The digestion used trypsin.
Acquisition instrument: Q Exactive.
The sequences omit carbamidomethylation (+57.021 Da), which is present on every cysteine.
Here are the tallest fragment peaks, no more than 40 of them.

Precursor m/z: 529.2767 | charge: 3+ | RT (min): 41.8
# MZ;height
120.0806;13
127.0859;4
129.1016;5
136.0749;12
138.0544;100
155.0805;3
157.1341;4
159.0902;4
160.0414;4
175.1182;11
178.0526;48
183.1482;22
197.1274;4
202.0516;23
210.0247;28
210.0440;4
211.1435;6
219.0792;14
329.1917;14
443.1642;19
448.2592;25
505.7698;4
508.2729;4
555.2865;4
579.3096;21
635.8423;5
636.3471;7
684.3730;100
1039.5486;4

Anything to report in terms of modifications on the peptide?
Yes. Modification list: oxidation on M2.

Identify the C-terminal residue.
Arginine (R)

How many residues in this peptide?
14 amino acid residues.

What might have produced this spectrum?
AM[Oxidation]PIFDALRPEGPR (confidence 99%)

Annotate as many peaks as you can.
120.08	imm(F)
155.08	b2-CH4SO
175.12	y1
183.15	int PI-CO
211.14	int PI
219.08	b2
329.19	y3
448.26	y8++
505.77	y9++
555.29	y5
579.31	y10++
635.84	y11++
636.35	y11++ 13C
684.37	y12++

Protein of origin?
6-phosphogluconate dehydrogenase-like protein (RAM_00015, A0A9R0NQ06), residues 136 to 149.